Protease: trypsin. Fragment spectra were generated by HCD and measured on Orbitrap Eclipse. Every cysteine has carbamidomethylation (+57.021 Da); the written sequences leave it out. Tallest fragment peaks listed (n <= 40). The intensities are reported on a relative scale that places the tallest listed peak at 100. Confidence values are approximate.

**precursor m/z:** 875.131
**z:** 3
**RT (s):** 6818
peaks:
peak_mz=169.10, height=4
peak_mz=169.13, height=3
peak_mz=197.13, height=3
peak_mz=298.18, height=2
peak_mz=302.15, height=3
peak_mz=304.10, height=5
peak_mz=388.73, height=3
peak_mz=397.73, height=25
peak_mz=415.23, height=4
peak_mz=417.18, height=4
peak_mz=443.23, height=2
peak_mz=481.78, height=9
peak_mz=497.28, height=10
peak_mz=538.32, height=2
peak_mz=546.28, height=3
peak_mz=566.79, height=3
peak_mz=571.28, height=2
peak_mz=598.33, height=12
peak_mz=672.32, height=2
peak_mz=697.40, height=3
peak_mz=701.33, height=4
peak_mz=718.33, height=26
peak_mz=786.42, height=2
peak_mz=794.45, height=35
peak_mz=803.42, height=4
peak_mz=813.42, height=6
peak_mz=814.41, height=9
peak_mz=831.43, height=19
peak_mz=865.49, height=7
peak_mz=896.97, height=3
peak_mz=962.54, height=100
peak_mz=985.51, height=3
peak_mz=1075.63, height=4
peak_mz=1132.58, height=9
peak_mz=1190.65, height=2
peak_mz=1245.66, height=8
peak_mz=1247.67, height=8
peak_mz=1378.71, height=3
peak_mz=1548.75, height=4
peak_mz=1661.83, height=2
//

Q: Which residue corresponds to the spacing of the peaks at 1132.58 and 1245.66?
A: Taking the difference yields 113.08, in agreement with leucine or isoleucine (L/I), residue mass 113.08.

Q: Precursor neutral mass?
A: The m/z less the proton mass (1.00728), all multiplied by 3, is 2622.371 Da.

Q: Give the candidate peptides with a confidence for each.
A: TGVNAQFLPGFLMGDLPAPVTPQPR
Assignment confidence: firm

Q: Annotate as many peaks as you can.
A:
* 169.10 = int(PA)
* 169.13 = int(PV-CO)
* 197.13 = int(PV)
* 298.18 = int(PVT)
* 302.15 = int(PGF)
* 304.10 = int(MGD)
* 388.73 = y7-H2O^2+
* 397.73 = y7^2+
* 415.23 = int(FLPG)
* 417.18 = int(LMGD)
* 443.23 = b5
* 481.78 = y9^2+
* 497.28 = y4
* 538.32 = y10^2+
* 546.28 = int(PGFLM)
* 571.28 = b6
* 598.33 = y5
* 697.40 = y6
* 701.33 = b7-NH3
* 794.45 = y7
* 813.42 = b8-H2O
* 814.41 = b8-NH3
* 865.49 = y8
* 896.97 = y17^2+
* 962.54 = y9
* 985.51 = b10
* 1075.63 = y10
* 1132.58 = b11
* 1190.65 = y11
* 1245.66 = b12
* 1247.67 = y12
* 1378.71 = y13
* 1548.75 = b15
* 1661.83 = b16

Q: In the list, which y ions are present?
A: y4, y5, y6, y7, y8, y9, y10, y11, y12, y13 and y17.